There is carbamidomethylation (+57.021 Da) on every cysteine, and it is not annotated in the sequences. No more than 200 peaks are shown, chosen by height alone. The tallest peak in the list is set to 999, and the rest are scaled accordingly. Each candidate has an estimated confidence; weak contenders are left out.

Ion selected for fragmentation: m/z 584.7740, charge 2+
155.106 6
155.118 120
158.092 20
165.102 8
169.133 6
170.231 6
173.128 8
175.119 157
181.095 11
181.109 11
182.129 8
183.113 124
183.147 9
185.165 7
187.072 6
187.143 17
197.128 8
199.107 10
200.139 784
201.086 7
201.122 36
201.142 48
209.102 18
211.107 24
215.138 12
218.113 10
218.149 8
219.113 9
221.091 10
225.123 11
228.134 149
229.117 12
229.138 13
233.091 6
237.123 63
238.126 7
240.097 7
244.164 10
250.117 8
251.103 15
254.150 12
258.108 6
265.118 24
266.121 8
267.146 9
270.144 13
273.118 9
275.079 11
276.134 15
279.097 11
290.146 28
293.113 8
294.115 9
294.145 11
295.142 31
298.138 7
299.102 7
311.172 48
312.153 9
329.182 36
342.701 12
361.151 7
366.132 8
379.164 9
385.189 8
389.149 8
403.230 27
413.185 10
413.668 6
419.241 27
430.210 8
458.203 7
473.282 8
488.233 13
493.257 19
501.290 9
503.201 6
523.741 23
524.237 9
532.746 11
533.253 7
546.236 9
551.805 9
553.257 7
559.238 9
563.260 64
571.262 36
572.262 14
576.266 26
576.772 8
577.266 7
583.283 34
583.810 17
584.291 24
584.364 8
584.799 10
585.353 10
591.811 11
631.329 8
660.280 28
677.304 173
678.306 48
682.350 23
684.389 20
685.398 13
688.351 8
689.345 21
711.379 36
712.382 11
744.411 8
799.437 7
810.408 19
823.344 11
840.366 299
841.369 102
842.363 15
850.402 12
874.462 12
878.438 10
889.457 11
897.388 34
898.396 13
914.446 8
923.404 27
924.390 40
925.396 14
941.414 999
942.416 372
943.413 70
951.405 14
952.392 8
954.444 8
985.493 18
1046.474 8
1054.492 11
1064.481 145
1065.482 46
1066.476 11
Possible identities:
  NITYNCLDR (99%)
Chemical formula: C48H77N15O17S | Monoisotopic mass: 1167.5343 Da | Bonds covered: 8 of 8 | Protein: Propionate--CoA ligase (acs, O67872) | Position in protein: 79-87 | Protein's organism: Aquifex aeolicus | Peptide ends: one end was not made by the enzyme | Order not shown by the fragments: none
Fragment matches: 158.092 y1-NH3, 175.119 y1, 187.143 internal IT-CO, 197.128 internal IT-H2O, 200.139 a2, 201.122 internal LD-CO, 201.142 a2 M+1, 211.107 b2-NH3, 215.138 internal IT, 228.134 b2, 229.117 internal LD, 229.138 b2 M+1, 237.123 internal TY-CO, 238.126 internal TY-CO M+1, 265.118 internal TY, 266.121 internal TY M+1, 273.118 y2-NH3, 275.079 internal NC, 290.146 y2, 311.172 b3-H2O, 312.153 b3-NH3, 329.182 b3, 361.151 internal TYN-H2O, 379.164 internal TYN, 389.149 internal CLD, 403.230 y3, 546.236 y4-NH3, 563.260 y4, 576.266 prec-NH3²⁺, 576.772 prec-NH3²⁺ M+1, 660.280 y5-NH3, 677.304 y5, 678.306 y5 M+1, 823.344 y6-NH3, 840.366 y6, 841.369 y6 M+1, 923.404 y7-H2O, 924.390 y7-NH3, 925.396 y7-NH3 M+1, 941.414 y7, 942.416 y7 M+1, 943.413 y7 M+2, 1054.492 y8

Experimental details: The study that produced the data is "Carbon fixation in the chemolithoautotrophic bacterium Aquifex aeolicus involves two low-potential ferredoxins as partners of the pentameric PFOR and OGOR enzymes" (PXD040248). Organism: Aquifex aeolicus. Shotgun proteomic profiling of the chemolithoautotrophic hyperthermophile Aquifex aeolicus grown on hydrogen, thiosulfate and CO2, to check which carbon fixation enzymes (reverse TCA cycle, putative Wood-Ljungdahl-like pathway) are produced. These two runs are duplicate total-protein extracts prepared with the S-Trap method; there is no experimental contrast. Sample conditions: strain: VF5; material: cells; medium: SME mineral medium with thiosulfate under H2/CO2; time: late exponential phase; extract: total protein extract (5% SDS), S-Trap digestion. The proteins underwent trypsin digestion. Mass spectrometer: Q Exactive. Fragmentation method: HCD.